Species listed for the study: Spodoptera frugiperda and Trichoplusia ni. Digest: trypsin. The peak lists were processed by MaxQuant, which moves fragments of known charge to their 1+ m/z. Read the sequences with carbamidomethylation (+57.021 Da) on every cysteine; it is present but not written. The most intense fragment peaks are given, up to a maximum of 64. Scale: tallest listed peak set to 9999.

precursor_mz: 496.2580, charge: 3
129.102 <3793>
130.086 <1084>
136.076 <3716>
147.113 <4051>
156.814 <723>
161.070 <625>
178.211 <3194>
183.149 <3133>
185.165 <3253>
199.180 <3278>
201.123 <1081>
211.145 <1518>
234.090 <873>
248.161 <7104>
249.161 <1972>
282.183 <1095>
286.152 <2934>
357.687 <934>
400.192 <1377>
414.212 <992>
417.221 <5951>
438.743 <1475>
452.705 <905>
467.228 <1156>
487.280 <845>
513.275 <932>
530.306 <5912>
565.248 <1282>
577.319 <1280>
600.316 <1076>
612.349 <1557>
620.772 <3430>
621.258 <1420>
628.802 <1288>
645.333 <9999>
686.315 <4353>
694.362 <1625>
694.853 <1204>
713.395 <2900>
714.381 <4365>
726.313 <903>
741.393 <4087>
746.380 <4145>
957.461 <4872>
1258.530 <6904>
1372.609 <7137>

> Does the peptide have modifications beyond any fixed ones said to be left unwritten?
Nope.

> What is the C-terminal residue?
Arginine, written R.

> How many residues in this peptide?
Residues: 12.

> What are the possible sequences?
VIRENETDINQR (0.99)

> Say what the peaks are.
y3 = 417.22, y4 = 530.31, y5 = 645.33, y6 = 746.38, b5 = 612.35, b6 = 741.39, b8 = 957.46, y2-NH3 = 286.15, y3-NH3 = 400.19, y4-NH3 = 513.28, y10-H2O++ = 628.80, a2 = 185.17, a6 = 713.40